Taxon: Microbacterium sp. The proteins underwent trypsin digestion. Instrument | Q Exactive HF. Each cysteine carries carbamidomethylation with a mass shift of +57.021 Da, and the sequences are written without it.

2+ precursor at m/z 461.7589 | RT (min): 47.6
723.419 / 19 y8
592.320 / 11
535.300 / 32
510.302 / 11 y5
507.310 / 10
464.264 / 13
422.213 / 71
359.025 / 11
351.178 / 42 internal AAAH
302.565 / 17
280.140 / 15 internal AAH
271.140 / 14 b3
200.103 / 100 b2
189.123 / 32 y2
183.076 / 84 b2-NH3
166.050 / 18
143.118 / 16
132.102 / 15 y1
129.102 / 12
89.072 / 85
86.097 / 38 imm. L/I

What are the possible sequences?
AQAAAHALGL, probability 0.99